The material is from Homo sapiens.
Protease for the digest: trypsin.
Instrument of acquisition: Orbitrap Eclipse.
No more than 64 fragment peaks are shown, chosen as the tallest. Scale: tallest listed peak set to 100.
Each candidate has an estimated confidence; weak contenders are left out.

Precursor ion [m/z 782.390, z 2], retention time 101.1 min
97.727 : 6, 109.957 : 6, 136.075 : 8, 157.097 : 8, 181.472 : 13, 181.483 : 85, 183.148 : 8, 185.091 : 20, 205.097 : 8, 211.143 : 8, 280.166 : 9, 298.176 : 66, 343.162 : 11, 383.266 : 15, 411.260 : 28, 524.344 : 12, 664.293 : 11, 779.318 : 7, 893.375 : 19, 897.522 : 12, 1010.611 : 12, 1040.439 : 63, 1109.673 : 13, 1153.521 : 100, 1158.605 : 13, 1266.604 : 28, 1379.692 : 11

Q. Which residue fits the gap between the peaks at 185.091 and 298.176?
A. The match is leucine or isoleucine (L/I): gap 113.085, residue mass 113.084.

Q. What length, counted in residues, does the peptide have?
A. It contains 13 residues.

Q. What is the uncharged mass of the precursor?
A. From (m/z − 1.00728) × 2 we get 1562.765 Da.

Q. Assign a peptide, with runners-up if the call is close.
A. SPLIIFNDC[Carbamidomethyl]ELDK, probability 99%

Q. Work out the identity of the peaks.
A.
m/z 157.097: a2
m/z 183.148: int(PL-CO)
m/z 185.091: b2
m/z 211.143: int(PL)
m/z 280.166: b3-H2O
m/z 298.176: b3
m/z 383.266: a4
m/z 411.260: b4
m/z 524.344: b5
m/z 664.293: y5
m/z 779.318: y6
m/z 893.375: y7
m/z 1040.439: y8
m/z 1153.521: y9
m/z 1266.604: y10
m/z 1379.692: y11

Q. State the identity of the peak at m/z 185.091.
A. The peak at m/z 185.091 is b2: the first 2 residues (SP), charge 1+.

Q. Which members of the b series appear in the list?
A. b2, b3, b4 and b5.

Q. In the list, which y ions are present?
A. y5, y6, y7, y8, y9, y10 and y11.